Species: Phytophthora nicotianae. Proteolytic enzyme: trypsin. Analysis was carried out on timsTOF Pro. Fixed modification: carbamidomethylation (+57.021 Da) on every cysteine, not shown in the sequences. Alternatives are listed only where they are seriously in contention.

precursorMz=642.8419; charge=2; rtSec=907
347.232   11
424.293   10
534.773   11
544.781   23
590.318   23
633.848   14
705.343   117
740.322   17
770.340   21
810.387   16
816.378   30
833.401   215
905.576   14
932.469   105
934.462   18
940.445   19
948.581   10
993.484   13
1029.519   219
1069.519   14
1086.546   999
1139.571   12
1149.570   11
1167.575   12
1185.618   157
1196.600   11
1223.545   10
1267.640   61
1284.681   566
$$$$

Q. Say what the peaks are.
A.
ion	m/z
y3+ +SLK	347.23
y5+ +DQ	590.32
y6+ +D	705.34
y7+ +Q	833.40
y8+ +V	932.47
y9+ +P	1029.52
y10+ +G	1086.55
y11+ +V	1185.62
b8+	810.39
y7-NH3+	816.38
y10-NH3+	1069.52
y10-H2O++	534.77
prec-H2O++	633.85
prec+	1284.68

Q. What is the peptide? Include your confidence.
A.
- VVGPVQDDQSLK 0.99

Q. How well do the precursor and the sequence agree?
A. Since the calculated m/z is 642.8433, the error works out to -2.2 ppm.

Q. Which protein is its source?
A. Cellulose synthase 3 (CesA3, W2K5C6), residues 626 to 637; number of other genes with the same peptide: 2.

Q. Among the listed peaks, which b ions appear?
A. b8.

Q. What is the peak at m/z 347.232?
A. Peak m/z 347.232 -> y3+: the last 3 residues (SLK), charge 1+.